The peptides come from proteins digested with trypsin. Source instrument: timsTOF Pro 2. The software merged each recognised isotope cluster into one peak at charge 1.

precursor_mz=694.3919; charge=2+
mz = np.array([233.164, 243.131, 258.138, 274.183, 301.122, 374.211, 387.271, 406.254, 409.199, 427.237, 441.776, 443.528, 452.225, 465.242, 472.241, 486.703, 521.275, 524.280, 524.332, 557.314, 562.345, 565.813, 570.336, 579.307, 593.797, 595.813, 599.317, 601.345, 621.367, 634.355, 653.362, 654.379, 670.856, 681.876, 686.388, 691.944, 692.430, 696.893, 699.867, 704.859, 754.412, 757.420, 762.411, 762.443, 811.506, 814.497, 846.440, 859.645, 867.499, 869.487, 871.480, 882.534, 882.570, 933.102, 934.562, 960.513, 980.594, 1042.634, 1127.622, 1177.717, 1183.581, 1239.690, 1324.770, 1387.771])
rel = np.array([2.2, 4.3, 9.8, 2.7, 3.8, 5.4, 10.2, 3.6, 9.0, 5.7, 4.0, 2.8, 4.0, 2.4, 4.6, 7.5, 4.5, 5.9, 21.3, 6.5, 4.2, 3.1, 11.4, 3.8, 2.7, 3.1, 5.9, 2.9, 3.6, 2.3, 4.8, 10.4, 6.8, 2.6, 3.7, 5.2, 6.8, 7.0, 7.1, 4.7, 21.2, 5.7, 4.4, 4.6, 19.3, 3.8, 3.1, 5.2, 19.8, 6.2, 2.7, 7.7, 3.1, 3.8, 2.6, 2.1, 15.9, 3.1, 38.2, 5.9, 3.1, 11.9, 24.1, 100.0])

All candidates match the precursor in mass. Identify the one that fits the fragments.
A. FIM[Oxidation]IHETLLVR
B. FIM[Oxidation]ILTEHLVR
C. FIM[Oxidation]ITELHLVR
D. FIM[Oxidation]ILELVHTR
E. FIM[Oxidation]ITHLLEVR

B, i.e. FIM[Oxidation]ILTEHLVR. Number of matched b and y ions: 6 for A, 10 for B, 7 for C, 6 for D and 5 for E.

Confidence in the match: 99%
Fragment assignments:
233.164	a2
274.183	y2
387.271	y3
521.275	b4
524.332	y4
634.355	b5
653.362	y5
754.412	y6
846.440	b7-H2O
867.499	y7
980.594	y8
1127.622	y9
1387.771	parent